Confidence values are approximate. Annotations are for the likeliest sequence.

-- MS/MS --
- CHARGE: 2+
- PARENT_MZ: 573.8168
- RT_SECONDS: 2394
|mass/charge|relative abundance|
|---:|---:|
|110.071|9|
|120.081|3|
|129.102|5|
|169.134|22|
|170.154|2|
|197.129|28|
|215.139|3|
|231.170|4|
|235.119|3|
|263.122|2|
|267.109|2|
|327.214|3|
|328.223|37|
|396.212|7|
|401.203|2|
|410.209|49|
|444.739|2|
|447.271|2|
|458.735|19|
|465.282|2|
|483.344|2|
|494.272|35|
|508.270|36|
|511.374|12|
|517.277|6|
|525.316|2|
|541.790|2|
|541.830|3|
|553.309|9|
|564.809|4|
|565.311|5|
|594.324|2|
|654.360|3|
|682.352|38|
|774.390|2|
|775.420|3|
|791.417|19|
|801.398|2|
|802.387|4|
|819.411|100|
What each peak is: y2 +VL (231.170); y3 +P (328.223); y4 +H (465.282); y5 +E (594.324); b3 +RVA (327.214); b5 +PE (553.309); b6 +E (682.352); b7 +H (819.411); b7²⁺ (410.209); b8²⁺ +P (458.735); b9²⁺ +V (508.270); y4-H2O (447.271); b7-H2O (801.398); b7-NH3 (802.387); b7-H2O²⁺ (401.203); a5 (525.316); a6 (654.360); a7 (791.417); prec-H2O²⁺ (564.809); int. PV-CO (169.134); int. PV (197.129); int. HP (235.119); int. EH (267.109); Imm-H (110.071); prec-H2O²⁺+i (565.311)
Sequence: RVAPEEHPVL
Assignment confidence: 99%
Mods: none; Calculated mass: 1145.6193 Da; Precursor error: -0.2 ppm; Explained intensity: 82%; Bond coverage: 6 of 9; Precursor neutral mass: 1145.619 Da; Order not fixed by the main ion series: R1-A3, P4-E5

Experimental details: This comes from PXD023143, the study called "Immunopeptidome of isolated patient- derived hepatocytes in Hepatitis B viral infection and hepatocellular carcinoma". Species sampled: Homo sapiens. Conditions of this sample: extract: HLA-I bound peptides (immunoprecipitation). The peptides under study were measured in the absence of a protease digestion step. Fragmentation: HCD; instrument: Orbitrap Fusion Lumos.